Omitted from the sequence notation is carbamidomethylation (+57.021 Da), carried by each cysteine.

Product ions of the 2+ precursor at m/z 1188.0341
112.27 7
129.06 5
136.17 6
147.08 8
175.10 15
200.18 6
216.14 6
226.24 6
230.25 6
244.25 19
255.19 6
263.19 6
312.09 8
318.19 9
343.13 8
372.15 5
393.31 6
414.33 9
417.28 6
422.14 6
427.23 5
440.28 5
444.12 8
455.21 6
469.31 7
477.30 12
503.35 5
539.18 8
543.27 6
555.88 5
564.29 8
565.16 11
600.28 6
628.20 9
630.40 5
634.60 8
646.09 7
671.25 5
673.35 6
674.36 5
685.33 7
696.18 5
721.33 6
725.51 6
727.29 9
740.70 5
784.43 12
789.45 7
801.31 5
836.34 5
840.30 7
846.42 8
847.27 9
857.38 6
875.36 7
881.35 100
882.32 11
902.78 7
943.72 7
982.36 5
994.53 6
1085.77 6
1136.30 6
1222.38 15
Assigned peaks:
m/z 175.10: y1 +R
m/z 477.30: y4 +STN
m/z 564.29: y5 +S
m/z 727.29: y6 +Y
m/z 784.43: y7 +G
m/z 881.35: y8 +P
m/z 1222.38: y12
m/z 875.36: b8
m/z 372.15: y3-H2O
m/z 427.23: b4-H2O
m/z 628.20: b6-H2O
m/z 857.38: b8-H2O
m/z 417.28: a4
m/z 847.27: a8
m/z 136.17: immonium Y
m/z 882.32: y8 M+1
Match: DELSNSQTFMGGNIPGYSSTNR (near certain)
Backbone bonds with an ion: 8 of 21
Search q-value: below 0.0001
Observed mass: 2374.054 Da

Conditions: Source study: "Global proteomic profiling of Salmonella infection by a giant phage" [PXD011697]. The origin of the sample is Salmonella phage SPN3US. The study asks whether mass spectrometry can characterise the proteome of the giant Salmonella phage SPN3US during liquid infection of Salmonella Typhimurium. Cultures were infected with phage or mock-infected with buffer and sampled at several time points after infection. Whole-cell proteins were separated by SDS-PAGE and each lane was cut into slices for LC-MS/MS. Sample conditions: material: cells; medium: M9CA medium with glucose. The peptides result from digestion with trypsin. What were the spectra measured on? Orbitrap Fusion Lumos. Fragment tolerance: 0.5 m/z.